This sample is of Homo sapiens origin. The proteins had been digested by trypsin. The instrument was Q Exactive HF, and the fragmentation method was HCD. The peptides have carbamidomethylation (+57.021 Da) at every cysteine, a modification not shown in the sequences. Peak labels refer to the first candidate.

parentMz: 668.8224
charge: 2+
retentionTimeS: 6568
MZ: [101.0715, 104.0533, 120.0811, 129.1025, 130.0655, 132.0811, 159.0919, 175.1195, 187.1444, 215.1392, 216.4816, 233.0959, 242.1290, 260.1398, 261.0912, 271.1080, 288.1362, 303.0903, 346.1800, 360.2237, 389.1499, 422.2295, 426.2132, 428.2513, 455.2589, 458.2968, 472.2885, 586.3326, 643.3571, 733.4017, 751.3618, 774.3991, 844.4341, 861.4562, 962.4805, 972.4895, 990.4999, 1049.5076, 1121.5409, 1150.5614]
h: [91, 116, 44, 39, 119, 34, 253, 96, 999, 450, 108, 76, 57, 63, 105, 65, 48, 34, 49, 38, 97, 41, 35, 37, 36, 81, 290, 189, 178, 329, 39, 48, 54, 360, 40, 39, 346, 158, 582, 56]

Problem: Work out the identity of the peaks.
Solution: 360.2237 y_4 | 643.3571 y_6 +PW | 774.3991 y_7 +M | 962.4805 y_9 +TS | 1049.5076 y_10 +S | 1150.5614 y_11 +T | 288.1362 b_2 +WT | 129.1025 y_1-H2O | 260.1398 a_2 | 104.0533 Imm-M | 159.0919 Imm-W

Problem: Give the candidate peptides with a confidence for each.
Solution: WTSTSMPWAAAK (high, 99%)
Likely interfering peptide: TIMEQFNPSLR, charge 2, m/z 668.34; its peaks: 175.1195 y_1 | 215.1392 b_2 | 346.1800 b_3 | 472.2885 y_4 | 586.3326 y_5 | 733.4017 y_6 | 861.4562 y_7 | 990.4999 y_8 | 1121.5409 y_9